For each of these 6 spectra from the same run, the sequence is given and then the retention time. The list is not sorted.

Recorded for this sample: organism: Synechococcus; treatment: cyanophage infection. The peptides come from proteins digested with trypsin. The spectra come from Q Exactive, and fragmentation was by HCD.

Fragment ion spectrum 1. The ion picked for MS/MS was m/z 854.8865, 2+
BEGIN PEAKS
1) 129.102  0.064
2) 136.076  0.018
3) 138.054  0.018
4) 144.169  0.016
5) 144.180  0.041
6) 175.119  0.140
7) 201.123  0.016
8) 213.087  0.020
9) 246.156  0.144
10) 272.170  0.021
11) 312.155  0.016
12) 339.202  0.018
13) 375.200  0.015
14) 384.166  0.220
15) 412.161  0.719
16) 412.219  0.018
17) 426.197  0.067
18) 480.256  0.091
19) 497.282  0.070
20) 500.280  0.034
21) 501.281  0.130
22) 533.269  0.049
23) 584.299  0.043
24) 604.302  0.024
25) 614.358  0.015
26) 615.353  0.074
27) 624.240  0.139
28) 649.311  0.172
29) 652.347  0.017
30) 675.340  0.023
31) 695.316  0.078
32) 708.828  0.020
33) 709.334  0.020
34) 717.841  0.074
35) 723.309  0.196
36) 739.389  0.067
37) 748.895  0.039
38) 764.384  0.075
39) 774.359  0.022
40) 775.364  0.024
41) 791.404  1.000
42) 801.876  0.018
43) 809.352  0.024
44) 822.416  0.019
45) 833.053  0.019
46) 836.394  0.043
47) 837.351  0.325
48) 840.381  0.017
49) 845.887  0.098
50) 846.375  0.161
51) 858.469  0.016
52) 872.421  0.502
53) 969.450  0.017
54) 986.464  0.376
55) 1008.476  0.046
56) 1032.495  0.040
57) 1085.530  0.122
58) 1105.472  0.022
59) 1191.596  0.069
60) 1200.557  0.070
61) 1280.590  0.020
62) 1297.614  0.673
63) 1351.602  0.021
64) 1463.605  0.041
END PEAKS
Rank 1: [Gln->pyro-Glu]-QYHPDVNPGNASAEAR
Confidence: 99%
Other possibilities: none
Identified fragments:
BEGIN PEAKS
1) 129.102  0.064 [?]
2) 136.076  0.018 [imm. Y]
3) 138.054  0.018 [?]
4) 144.169  0.016 [?]
5) 144.180  0.041 [?]
6) 175.119  0.140 [y1]
7) 201.123  0.016 [?]
8) 213.087  0.020 [PD internal]
9) 246.156  0.144 [y2]
10) 272.170  0.021 [?]
11) 312.155  0.016 [PDV internal]
12) 339.202  0.018 [?]
13) 375.200  0.015 [y3]
14) 384.166  0.220 [a3]
15) 412.161  0.719 [b3]
16) 412.219  0.018 [?]
17) 426.197  0.067 [PDVN internal]
18) 480.256  0.091 [?]
19) 497.282  0.070 [?]
20) 500.280  0.034 [?]
21) 501.281  0.130 [?]
22) 533.269  0.049 [y5]
23) 584.299  0.043 [?]
24) 604.302  0.024 [y6]
25) 614.358  0.015 [?]
26) 615.353  0.074 [?]
27) 624.240  0.139 [b5]
28) 649.311  0.172 [y13++]
29) 652.347  0.017 [?]
30) 675.340  0.023 [?]
31) 695.316  0.078 [a6]
32) 708.828  0.020 [y14-H2O++]
33) 709.334  0.020 [y14-NH3++]
34) 717.841  0.074 [y14++]
35) 723.309  0.196 [b6]
36) 739.389  0.067 [?]
37) 748.895  0.039 [?]
38) 764.384  0.075 [?]
39) 774.359  0.022 [?]
40) 775.364  0.024 [y8]
41) 791.404  1.000 [?]
42) 801.876  0.018 [?]
43) 809.352  0.024 [a7]
44) 822.416  0.019 [?]
45) 833.053  0.019 [?]
46) 836.394  0.043 [?]
47) 837.351  0.325 [b7]
48) 840.381  0.017 [?]
49) 845.887  0.098 [parent-H2O++]
50) 846.375  0.161 [parent-NH3++]
51) 858.469  0.016 [?]
52) 872.421  0.502 [y9]
53) 969.450  0.017 [?]
54) 986.464  0.376 [y10]
55) 1008.476  0.046 [?]
56) 1032.495  0.040 [?]
57) 1085.530  0.122 [y11]
58) 1105.472  0.022 [b10]
59) 1191.596  0.069 [?]
60) 1200.557  0.070 [y12]
61) 1280.590  0.020 [y13-NH3]
62) 1297.614  0.673 [y13]
63) 1351.602  0.021 [?]
64) 1463.605  0.041 [b14]
END PEAKS
Recorded at 96.1 min

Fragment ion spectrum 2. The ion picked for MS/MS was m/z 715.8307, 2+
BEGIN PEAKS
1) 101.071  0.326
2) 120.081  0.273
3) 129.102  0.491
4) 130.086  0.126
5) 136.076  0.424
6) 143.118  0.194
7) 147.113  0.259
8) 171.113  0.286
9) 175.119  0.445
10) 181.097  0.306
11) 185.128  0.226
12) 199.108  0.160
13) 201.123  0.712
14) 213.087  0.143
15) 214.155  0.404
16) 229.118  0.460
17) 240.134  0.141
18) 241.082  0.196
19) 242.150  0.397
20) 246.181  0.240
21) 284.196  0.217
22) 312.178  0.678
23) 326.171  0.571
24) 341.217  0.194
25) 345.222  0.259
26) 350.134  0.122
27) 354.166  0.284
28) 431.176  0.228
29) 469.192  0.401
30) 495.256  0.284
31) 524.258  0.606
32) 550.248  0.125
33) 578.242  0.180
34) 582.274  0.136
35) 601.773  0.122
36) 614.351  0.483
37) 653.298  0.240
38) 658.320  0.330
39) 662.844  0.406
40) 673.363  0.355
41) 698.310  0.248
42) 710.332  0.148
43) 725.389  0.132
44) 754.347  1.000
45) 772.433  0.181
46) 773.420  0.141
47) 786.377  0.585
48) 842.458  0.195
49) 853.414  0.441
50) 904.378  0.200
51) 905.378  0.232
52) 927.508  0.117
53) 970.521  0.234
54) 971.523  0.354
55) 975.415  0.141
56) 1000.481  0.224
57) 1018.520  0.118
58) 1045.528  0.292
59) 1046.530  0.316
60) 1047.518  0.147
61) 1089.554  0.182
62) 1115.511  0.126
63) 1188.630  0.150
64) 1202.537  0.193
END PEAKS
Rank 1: DLSDFVTEPDHR
Confidence: 99%
Other possibilities: none
Identified fragments:
BEGIN PEAKS
1) 101.071  0.326 [?]
2) 120.081  0.273 [imm. F]
3) 129.102  0.491 [?]
4) 130.086  0.126 [?]
5) 136.076  0.424 [?]
6) 143.118  0.194 [?]
7) 147.113  0.259 [?]
8) 171.113  0.286 [?]
9) 175.119  0.445 [y1]
10) 181.097  0.306 [?]
11) 185.128  0.226 [?]
12) 199.108  0.160 [?]
13) 201.123  0.712 [a2]
14) 213.087  0.143 [?]
15) 214.155  0.404 [?]
16) 229.118  0.460 [b2]
17) 240.134  0.141 [?]
18) 241.082  0.196 [?]
19) 242.150  0.397 [?]
20) 246.181  0.240 [?]
21) 284.196  0.217 [?]
22) 312.178  0.678 [y2]
23) 326.171  0.571 [?]
24) 341.217  0.194 [?]
25) 345.222  0.259 [?]
26) 350.134  0.122 [SDF internal]
27) 354.166  0.284 [?]
28) 431.176  0.228 [b4]
29) 469.192  0.401 [?]
30) 495.256  0.284 [?]
31) 524.258  0.606 [y4]
32) 550.248  0.125 [a5]
33) 578.242  0.180 [b5]
34) 582.274  0.136 [?]
35) 601.773  0.122 [y10++]
36) 614.351  0.483 [?]
37) 653.298  0.240 [y5]
38) 658.320  0.330 [y11++]
39) 662.844  0.406 [?]
40) 673.363  0.355 [?]
41) 698.310  0.248 [?]
42) 710.332  0.148 [?]
43) 725.389  0.132 [?]
44) 754.347  1.000 [y6]
45) 772.433  0.181 [?]
46) 773.420  0.141 [?]
47) 786.377  0.585 [?]
48) 842.458  0.195 [?]
49) 853.414  0.441 [y7]
50) 904.378  0.200 [?]
51) 905.378  0.232 [?]
52) 927.508  0.117 [?]
53) 970.521  0.234 [?]
54) 971.523  0.354 [?]
55) 975.415  0.141 [?]
56) 1000.481  0.224 [y8]
57) 1018.520  0.118 [?]
58) 1045.528  0.292 [?]
59) 1046.530  0.316 [?]
60) 1047.518  0.147 [?]
61) 1089.554  0.182 [?]
62) 1115.511  0.126 [y9]
63) 1188.630  0.150 [?]
64) 1202.537  0.193 [y10]
END PEAKS
Recorded at 133.3 min

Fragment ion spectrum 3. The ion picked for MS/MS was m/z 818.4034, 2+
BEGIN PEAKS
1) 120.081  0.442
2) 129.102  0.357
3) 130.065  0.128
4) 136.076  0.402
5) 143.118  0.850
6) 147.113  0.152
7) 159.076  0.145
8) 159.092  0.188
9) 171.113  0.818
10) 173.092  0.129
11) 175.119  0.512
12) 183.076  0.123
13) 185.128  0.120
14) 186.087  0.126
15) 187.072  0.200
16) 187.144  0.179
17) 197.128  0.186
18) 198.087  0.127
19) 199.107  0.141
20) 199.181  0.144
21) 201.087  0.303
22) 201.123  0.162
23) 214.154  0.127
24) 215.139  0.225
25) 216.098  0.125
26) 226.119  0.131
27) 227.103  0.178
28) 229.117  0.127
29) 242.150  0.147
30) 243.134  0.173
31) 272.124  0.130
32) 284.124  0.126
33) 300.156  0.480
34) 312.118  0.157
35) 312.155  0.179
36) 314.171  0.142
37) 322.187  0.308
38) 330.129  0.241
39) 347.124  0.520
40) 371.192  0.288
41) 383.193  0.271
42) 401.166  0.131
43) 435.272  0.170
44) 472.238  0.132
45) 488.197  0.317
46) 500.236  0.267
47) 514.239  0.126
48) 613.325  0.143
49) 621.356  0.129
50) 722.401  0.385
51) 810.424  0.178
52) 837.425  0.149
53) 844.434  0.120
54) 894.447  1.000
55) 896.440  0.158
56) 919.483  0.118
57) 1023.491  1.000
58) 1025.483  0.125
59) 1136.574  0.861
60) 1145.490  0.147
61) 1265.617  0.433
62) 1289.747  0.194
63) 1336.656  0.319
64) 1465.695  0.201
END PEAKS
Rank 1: AVEAELEGDTWLFR
Confidence: 99%
Other possibilities: none
Identified fragments:
BEGIN PEAKS
1) 120.081  0.442 [imm. F]
2) 129.102  0.357 [?]
3) 130.065  0.128 [?]
4) 136.076  0.402 [?]
5) 143.118  0.850 [a2]
6) 147.113  0.152 [?]
7) 159.076  0.145 [EG-CO internal]
8) 159.092  0.188 [imm. W]
9) 171.113  0.818 [b2]
10) 173.092  0.129 [EA-CO internal]
11) 175.119  0.512 [y1]
12) 183.076  0.123 [EA-H2O internal]
13) 185.128  0.120 [?]
14) 186.087  0.126 [?]
15) 187.072  0.200 [EG internal]
16) 187.144  0.179 [?]
17) 197.128  0.186 [?]
18) 198.087  0.127 [?]
19) 199.107  0.141 [?]
20) 199.181  0.144 [?]
21) 201.087  0.303 [EA internal]
22) 201.123  0.162 [VE-CO internal]
23) 214.154  0.127 [?]
24) 215.139  0.225 [EL-CO internal]
25) 216.098  0.125 [?]
26) 226.119  0.131 [?]
27) 227.103  0.178 [?]
28) 229.117  0.127 [VE internal]
29) 242.150  0.147 [?]
30) 243.134  0.173 [EL internal]
31) 272.124  0.130 [?]
32) 284.124  0.126 [?]
33) 300.156  0.480 [b3]
34) 312.118  0.157 [EAE-H2O internal]
35) 312.155  0.179 [?]
36) 314.171  0.142 [AEL internal]
37) 322.187  0.308 [y2]
38) 330.129  0.241 [EAE internal]
39) 347.124  0.520 [?]
40) 371.192  0.288 [b4]
41) 383.193  0.271 [?]
42) 401.166  0.131 [?]
43) 435.272  0.170 [y3]
44) 472.238  0.132 [a5]
45) 488.197  0.317 [?]
46) 500.236  0.267 [b5]
47) 514.239  0.126 [?]
48) 613.325  0.143 [b6]
49) 621.356  0.129 [y4]
50) 722.401  0.385 [y5]
51) 810.424  0.178 [?]
52) 837.425  0.149 [y6]
53) 844.434  0.120 [?]
54) 894.447  1.000 [y7]
55) 896.440  0.158 [?]
56) 919.483  0.118 [?]
57) 1023.491  1.000 [y8]
58) 1025.483  0.125 [?]
59) 1136.574  0.861 [y9]
60) 1145.490  0.147 [?]
61) 1265.617  0.433 [y10]
62) 1289.747  0.194 [?]
63) 1336.656  0.319 [y11]
64) 1465.695  0.201 [y12]
END PEAKS
Recorded at 193.1 min

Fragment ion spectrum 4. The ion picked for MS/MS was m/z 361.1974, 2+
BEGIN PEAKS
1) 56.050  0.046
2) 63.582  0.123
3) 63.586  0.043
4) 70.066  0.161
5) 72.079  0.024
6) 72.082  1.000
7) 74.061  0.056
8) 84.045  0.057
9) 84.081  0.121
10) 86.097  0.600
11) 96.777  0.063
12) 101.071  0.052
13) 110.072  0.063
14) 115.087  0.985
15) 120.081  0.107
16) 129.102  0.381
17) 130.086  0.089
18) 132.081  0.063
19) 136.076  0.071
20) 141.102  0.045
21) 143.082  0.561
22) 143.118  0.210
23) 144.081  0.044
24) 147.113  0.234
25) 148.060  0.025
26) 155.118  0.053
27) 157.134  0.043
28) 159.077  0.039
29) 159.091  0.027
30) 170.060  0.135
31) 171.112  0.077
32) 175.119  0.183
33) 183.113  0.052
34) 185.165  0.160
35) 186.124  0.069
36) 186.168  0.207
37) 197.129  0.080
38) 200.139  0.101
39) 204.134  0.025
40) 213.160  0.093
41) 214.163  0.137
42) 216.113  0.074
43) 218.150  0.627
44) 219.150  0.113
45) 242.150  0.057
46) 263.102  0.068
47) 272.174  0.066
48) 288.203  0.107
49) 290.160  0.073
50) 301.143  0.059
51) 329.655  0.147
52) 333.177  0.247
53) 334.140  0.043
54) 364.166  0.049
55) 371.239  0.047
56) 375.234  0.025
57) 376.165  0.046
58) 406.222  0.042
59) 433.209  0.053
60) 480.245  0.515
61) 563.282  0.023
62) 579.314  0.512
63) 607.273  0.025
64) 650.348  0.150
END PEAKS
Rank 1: AAVFDAK
Confidence: 99%
Other possibilities: none
Identified fragments:
BEGIN PEAKS
1) 56.050  0.046 [?]
2) 63.582  0.123 [?]
3) 63.586  0.043 [?]
4) 70.066  0.161 [?]
5) 72.079  0.024 [?]
6) 72.082  1.000 [imm. V]
7) 74.061  0.056 [?]
8) 84.045  0.057 [?]
9) 84.081  0.121 [imm. K-NH3]
10) 86.097  0.600 [?]
11) 96.777  0.063 [?]
12) 101.071  0.052 [?]
13) 110.072  0.063 [?]
14) 115.087  0.985 [a2]
15) 120.081  0.107 [imm. F]
16) 129.102  0.381 [y1-H2O]
17) 130.086  0.089 [y1-NH3]
18) 132.081  0.063 [?]
19) 136.076  0.071 [?]
20) 141.102  0.045 [?]
21) 143.082  0.561 [b2]
22) 143.118  0.210 [AV-CO internal]
23) 144.081  0.044 [?]
24) 147.113  0.234 [y1]
25) 148.060  0.025 [?]
26) 155.118  0.053 [?]
27) 157.134  0.043 [?]
28) 159.077  0.039 [?]
29) 159.091  0.027 [?]
30) 170.060  0.135 [?]
31) 171.112  0.077 [AV internal]
32) 175.119  0.183 [?]
33) 183.113  0.052 [?]
34) 185.165  0.160 [?]
35) 186.124  0.069 [?]
36) 186.168  0.207 [?]
37) 197.129  0.080 [?]
38) 200.139  0.101 [y2-H2O]
39) 204.134  0.025 [?]
40) 213.160  0.093 [?]
41) 214.163  0.137 [?]
42) 216.113  0.074 [?]
43) 218.150  0.627 [y2]
44) 219.150  0.113 [?]
45) 242.150  0.057 [b3]
46) 263.102  0.068 [FD internal]
47) 272.174  0.066 [?]
48) 288.203  0.107 [?]
49) 290.160  0.073 [y5++]
50) 301.143  0.059 [?]
51) 329.655  0.147 [?]
52) 333.177  0.247 [y3]
53) 334.140  0.043 [FDA internal]
54) 364.166  0.049 [?]
55) 371.239  0.047 [?]
56) 375.234  0.025 [?]
57) 376.165  0.046 [?]
58) 406.222  0.042 [?]
59) 433.209  0.053 [AVFD internal]
60) 480.245  0.515 [y4]
61) 563.282  0.023 [?]
62) 579.314  0.512 [y5]
63) 607.273  0.025 [?]
64) 650.348  0.150 [y6]
END PEAKS
Recorded at 59.0 min

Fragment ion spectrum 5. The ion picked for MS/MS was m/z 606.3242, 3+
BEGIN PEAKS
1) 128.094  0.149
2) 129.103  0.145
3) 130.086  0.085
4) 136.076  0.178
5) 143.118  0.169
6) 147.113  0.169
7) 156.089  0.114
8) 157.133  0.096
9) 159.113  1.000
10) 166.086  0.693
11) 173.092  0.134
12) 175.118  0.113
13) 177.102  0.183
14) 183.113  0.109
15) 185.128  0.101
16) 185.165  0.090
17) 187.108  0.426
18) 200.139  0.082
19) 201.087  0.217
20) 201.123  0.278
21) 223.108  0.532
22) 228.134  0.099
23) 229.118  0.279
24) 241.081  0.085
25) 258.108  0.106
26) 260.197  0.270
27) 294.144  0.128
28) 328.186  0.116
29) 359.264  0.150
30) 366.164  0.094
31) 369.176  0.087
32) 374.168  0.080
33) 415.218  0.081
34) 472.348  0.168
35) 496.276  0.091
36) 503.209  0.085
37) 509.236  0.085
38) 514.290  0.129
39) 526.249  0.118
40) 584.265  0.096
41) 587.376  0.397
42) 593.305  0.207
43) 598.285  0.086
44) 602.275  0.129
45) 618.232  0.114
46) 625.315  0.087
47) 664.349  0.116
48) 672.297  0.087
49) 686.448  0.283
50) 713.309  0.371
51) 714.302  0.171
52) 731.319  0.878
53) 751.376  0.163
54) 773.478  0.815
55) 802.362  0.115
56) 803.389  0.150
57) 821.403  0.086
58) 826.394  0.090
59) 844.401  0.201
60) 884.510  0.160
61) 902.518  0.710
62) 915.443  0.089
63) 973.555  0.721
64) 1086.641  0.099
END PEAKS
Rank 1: IDTGSQELAESVDLVIK
Confidence: 99%
Other possibilities: none
Identified fragments:
BEGIN PEAKS
1) 128.094  0.149 [?]
2) 129.103  0.145 [y1-H2O]
3) 130.086  0.085 [y1-NH3]
4) 136.076  0.178 [?]
5) 143.118  0.169 [?]
6) 147.113  0.169 [y1]
7) 156.089  0.114 [?]
8) 157.133  0.096 [LA-CO internal]
9) 159.113  1.000 [SV-CO internal]
10) 166.086  0.693 [?]
11) 173.092  0.134 [AE-CO internal]
12) 175.118  0.113 [?]
13) 177.102  0.183 [?]
14) 183.113  0.109 [?]
15) 185.128  0.101 [LA internal]
16) 185.165  0.090 [?]
17) 187.108  0.426 [SV internal]
18) 200.139  0.082 [?]
19) 201.087  0.217 [AE internal]
20) 201.123  0.278 [a2]
21) 223.108  0.532 [?]
22) 228.134  0.099 [?]
23) 229.118  0.279 [b2]
24) 241.081  0.085 [?]
25) 258.108  0.106 [QE internal]
26) 260.197  0.270 [y2]
27) 294.144  0.128 [?]
28) 328.186  0.116 [VDL internal]
29) 359.264  0.150 [y3]
30) 366.164  0.094 [?]
31) 369.176  0.087 [b4-H2O]
32) 374.168  0.080 [TGSQ internal]
33) 415.218  0.081 [SVDL internal]
34) 472.348  0.168 [y4]
35) 496.276  0.091 [?]
36) 503.209  0.085 [?]
37) 509.236  0.085 [?]
38) 514.290  0.129 [?]
39) 526.249  0.118 [?]
40) 584.265  0.096 [b6-H2O]
41) 587.376  0.397 [y5]
42) 593.305  0.207 [?]
43) 598.285  0.086 [?]
44) 602.275  0.129 [b6]
45) 618.232  0.114 [?]
46) 625.315  0.087 [?]
47) 664.349  0.116 [?]
48) 672.297  0.087 [?]
49) 686.448  0.283 [y6]
50) 713.309  0.371 [b7-H2O]
51) 714.302  0.171 [b7-NH3]
52) 731.319  0.878 [b7]
53) 751.376  0.163 [?]
54) 773.478  0.815 [y7]
55) 802.362  0.115 [?]
56) 803.389  0.150 [?]
57) 821.403  0.086 [?]
58) 826.394  0.090 [b8-H2O]
59) 844.401  0.201 [b8]
60) 884.510  0.160 [y8-H2O]
61) 902.518  0.710 [y8]
62) 915.443  0.089 [b9]
63) 973.555  0.721 [y9]
64) 1086.641  0.099 [y10]
END PEAKS
Recorded at 194.8 min

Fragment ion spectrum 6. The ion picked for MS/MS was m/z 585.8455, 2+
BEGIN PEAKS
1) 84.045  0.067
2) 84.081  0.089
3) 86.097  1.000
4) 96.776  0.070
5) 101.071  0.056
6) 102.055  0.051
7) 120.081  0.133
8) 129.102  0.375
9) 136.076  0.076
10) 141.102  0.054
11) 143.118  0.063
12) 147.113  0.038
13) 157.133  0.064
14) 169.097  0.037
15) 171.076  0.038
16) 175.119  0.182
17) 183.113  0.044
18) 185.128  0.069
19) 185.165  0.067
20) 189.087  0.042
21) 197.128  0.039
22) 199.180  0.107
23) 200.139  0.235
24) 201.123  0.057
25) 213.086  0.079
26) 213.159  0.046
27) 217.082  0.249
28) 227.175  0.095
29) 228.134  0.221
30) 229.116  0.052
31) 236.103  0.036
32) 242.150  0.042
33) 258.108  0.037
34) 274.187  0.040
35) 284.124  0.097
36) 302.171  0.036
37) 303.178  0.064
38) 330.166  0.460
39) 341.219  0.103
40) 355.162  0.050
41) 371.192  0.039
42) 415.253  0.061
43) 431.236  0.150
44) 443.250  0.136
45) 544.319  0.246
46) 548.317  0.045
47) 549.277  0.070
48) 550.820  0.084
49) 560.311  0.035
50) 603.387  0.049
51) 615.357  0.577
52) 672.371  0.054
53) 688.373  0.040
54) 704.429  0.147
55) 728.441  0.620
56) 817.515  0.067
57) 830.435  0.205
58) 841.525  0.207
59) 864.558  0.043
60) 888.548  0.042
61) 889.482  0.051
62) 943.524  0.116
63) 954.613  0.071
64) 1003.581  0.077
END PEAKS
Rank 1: TDLLLALQQR
Confidence: 99%
Other possibilities: none
Identified fragments:
BEGIN PEAKS
1) 84.045  0.067 [imm. Q-NH3]
2) 84.081  0.089 [?]
3) 86.097  1.000 [imm. L/I]
4) 96.776  0.070 [?]
5) 101.071  0.056 [imm. Q]
6) 102.055  0.051 [?]
7) 120.081  0.133 [?]
8) 129.102  0.375 [?]
9) 136.076  0.076 [?]
10) 141.102  0.054 [?]
11) 143.118  0.063 [?]
12) 147.113  0.038 [?]
13) 157.133  0.064 [LA-CO internal]
14) 169.097  0.037 [?]
15) 171.076  0.038 [?]
16) 175.119  0.182 [y1]
17) 183.113  0.044 [?]
18) 185.128  0.069 [LA internal]
19) 185.165  0.067 [?]
20) 189.087  0.042 [a2]
21) 197.128  0.039 [?]
22) 199.180  0.107 [LL-CO internal]
23) 200.139  0.235 [?]
24) 201.123  0.057 [DL-CO internal]
25) 213.086  0.079 [?]
26) 213.159  0.046 [?]
27) 217.082  0.249 [b2]
28) 227.175  0.095 [LL internal]
29) 228.134  0.221 [?]
30) 229.116  0.052 [DL internal]
31) 236.103  0.036 [?]
32) 242.150  0.042 [LQ internal]
33) 258.108  0.037 [?]
34) 274.187  0.040 [?]
35) 284.124  0.097 [?]
36) 302.171  0.036 [a3]
37) 303.178  0.064 [y2]
38) 330.166  0.460 [b3]
39) 341.219  0.103 [?]
40) 355.162  0.050 [?]
41) 371.192  0.039 [?]
42) 415.253  0.061 [a4]
43) 431.236  0.150 [y3]
44) 443.250  0.136 [b4]
45) 544.319  0.246 [y4]
46) 548.317  0.045 [?]
47) 549.277  0.070 [?]
48) 550.820  0.084 [?]
49) 560.311  0.035 [?]
50) 603.387  0.049 [?]
51) 615.357  0.577 [y5]
52) 672.371  0.054 [?]
53) 688.373  0.040 [?]
54) 704.429  0.147 [?]
55) 728.441  0.620 [y6]
56) 817.515  0.067 [?]
57) 830.435  0.205 [?]
58) 841.525  0.207 [y7]
59) 864.558  0.043 [?]
60) 888.548  0.042 [?]
61) 889.482  0.051 [?]
62) 943.524  0.116 [?]
63) 954.613  0.071 [y8]
64) 1003.581  0.077 [?]
END PEAKS
Recorded at 166.3 min